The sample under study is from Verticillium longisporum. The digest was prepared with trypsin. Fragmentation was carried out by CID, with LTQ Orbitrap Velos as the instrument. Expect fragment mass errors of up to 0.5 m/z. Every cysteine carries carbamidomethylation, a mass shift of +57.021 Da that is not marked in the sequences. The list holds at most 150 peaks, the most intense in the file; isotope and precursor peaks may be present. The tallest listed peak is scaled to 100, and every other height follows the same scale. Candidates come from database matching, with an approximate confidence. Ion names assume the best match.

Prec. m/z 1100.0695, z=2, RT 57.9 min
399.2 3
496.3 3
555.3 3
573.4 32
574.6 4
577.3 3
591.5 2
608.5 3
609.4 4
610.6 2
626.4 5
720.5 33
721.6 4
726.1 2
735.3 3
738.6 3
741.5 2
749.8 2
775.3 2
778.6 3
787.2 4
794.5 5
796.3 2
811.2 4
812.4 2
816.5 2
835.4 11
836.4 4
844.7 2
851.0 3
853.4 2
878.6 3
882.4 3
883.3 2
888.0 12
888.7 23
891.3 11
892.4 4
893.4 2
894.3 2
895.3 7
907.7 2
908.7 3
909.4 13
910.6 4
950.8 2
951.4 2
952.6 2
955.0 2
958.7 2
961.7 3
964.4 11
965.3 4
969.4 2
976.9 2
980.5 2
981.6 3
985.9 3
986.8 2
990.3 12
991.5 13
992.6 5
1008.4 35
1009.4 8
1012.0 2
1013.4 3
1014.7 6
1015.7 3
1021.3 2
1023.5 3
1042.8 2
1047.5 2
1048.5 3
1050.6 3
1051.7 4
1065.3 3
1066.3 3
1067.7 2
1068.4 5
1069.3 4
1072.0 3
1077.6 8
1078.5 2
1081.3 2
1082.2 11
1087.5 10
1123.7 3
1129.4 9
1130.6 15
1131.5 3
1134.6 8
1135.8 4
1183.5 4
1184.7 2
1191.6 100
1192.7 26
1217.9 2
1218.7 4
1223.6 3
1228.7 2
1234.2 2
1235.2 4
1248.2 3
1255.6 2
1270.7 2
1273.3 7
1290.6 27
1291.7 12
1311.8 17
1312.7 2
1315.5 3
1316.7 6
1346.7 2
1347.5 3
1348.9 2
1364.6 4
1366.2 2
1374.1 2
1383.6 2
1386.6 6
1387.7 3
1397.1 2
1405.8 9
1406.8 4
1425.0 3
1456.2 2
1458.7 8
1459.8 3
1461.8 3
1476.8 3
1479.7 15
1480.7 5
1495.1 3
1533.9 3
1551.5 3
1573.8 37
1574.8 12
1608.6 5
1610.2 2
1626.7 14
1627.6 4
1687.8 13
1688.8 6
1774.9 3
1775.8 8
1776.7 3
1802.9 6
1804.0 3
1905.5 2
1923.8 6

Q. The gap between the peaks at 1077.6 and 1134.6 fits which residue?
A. The spacing comes out at 57.0. That corresponds to glycine (G), residue mass 57.0.

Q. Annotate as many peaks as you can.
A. y5 (573.4); y6 +F (720.5); y7 +D (835.4); y8 +E (964.4); y9 +L (1077.6); y10 +G (1134.6); y11 +G (1191.6); y12 +V (1290.6); y13 +D (1405.8); y14 +A (1476.8); y15 +P (1573.8); y16 +N (1687.8); y17 +D (1802.9); b6 (626.4); b8 +PA (794.5); b9 +D (909.4); b10 +V (1008.4); b14 (1364.6); b15 +D (1479.7); b16 +F (1626.7); y5-18 (555.3); y14-18 (1458.7); b6-17 (609.4); b9-18 (891.3); b10-17 (991.5); b11-17 (1048.5); b13-17 (1218.7); b14-18 (1346.7); b15-18 (1461.8); y5 isotope (574.6); y6 isotope (721.6); y7 isotope (836.4); b9 isotope (910.6); y8 isotope (965.3); b10-17 isotope (992.6); b10 isotope (1009.4); y9 isotope (1078.5); y10 isotope (1135.8); y11 isotope (1192.7); y12 isotope (1291.7); y13 isotope (1406.8); b15 isotope (1480.7); y15 isotope (1574.8); b16 isotope (1627.6); y16 isotope (1688.8); y17 isotope (1804.0)

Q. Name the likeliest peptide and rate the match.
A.
- LGLIDNPADVGGLEDFPTVTR: 0.99